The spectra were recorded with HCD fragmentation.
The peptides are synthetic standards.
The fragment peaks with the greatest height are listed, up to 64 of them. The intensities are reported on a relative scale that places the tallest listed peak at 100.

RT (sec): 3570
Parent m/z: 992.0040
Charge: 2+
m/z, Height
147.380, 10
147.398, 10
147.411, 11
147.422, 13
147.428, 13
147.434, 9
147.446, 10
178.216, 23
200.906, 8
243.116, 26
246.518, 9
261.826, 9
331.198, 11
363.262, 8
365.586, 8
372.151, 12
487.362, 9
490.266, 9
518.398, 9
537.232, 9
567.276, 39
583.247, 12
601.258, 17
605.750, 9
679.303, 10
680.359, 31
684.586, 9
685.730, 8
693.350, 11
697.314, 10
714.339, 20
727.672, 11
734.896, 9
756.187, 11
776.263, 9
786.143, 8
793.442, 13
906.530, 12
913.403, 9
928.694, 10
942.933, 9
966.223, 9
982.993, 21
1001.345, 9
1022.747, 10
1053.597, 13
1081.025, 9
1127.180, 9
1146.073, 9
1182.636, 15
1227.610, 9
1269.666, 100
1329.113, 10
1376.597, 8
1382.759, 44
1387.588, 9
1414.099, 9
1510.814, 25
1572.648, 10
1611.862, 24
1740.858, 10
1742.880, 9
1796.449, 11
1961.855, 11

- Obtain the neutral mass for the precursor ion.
  Result 1981.993 Da; calc: (m/z − 1.00728) × 2.

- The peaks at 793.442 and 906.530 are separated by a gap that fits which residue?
  The observed gap, 113.088, agrees with the residue mass of leucine or isoleucine (L/I), 113.084.

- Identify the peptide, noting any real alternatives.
  AGNETQISEFLLLGFSEK
Match probability: 99%

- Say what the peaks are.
  1269.666 → y11
1382.759 → y12
567.276 → y5
680.359 → y6
1510.814 → y13
1611.862 → y14
982.993 → prec-H2O²⁺
714.339 → b7
601.258 → b6
1182.636 → y10
793.442 → y7
1053.597 → y9
906.530 → y8
583.247 → b6-H2O
372.151 → b4
697.314 → b7-NH3

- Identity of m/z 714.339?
  Ion: b7. m/z: 714.339. Corresponds to the first 7 residues (AGNETQI), charge 1+.